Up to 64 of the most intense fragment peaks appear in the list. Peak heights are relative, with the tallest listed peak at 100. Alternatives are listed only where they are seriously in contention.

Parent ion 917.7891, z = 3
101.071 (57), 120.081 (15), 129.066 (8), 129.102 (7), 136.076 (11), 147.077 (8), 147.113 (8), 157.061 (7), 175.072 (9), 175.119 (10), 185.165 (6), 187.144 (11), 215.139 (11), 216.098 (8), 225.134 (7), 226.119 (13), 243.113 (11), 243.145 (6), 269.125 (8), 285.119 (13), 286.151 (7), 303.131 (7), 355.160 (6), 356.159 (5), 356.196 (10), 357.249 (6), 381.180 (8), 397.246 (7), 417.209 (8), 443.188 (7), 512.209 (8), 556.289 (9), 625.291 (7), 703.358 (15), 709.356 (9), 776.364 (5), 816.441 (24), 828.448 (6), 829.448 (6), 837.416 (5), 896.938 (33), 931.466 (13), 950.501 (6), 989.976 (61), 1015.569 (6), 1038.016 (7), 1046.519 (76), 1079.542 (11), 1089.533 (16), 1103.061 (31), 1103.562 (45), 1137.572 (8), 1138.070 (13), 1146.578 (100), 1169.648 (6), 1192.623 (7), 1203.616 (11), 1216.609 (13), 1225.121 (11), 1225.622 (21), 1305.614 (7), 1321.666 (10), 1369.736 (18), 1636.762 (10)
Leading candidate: SSQR[Deamidated]SIIWRPSFSEGTDLFSFFR
Estimated probability: 99%
Elemental formula: C126H183N33O37; Monoisotopic mass: 2750.3453 Da; Precursor error: +0.1 ppm; Source protein: Alpha-2-macroglobulin-like protein 1 (A2ML1, A8K2U0); Neutral mass: 2750.345 Da; Residues the ladder does not order: P10-F12, S13-E14, G15-T16, S20-F22
Ion assignments: 101.07 [immonium Q] | 120.08 [immonium F] | 147.08 [a2] | 157.06 [b2-H2O] | 175.07 [b2] | 175.12 [y1] | 216.10 [internal SQ] | 285.12 [b3-H2O] | 286.15 [internal QR[Deamidated]] | 303.13 [b3] | 443.19 [b4-NH3] | 556.29 [y4] | 703.36 [y5] | 816.44 [y6] | 896.94 [y15²⁺] | 931.47 [y7] | 989.98 [y16²⁺] | 1038.02 [y17-NH3²⁺] | 1046.52 [y17²⁺] | 1089.53 [y9] | 1103.06 [y18²⁺] | 1103.56 [y18²⁺ 13C] | 1137.57 [y19-H2O²⁺] | 1138.07 [y19-NH3²⁺] | 1146.58 [y19²⁺] | 1216.61 [y20-NH3²⁺] | 1225.12 [y20²⁺] | 1225.62 [y20²⁺ 13C] | 1305.61 [y11] | 1636.76 [y14]

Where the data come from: The sample was sourced from Homo sapiens. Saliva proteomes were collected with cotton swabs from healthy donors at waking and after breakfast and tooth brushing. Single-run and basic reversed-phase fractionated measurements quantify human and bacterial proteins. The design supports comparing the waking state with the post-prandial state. The sample: material: saliva; clinical group: healthy; fraction: 3. Fragmentation by HCD.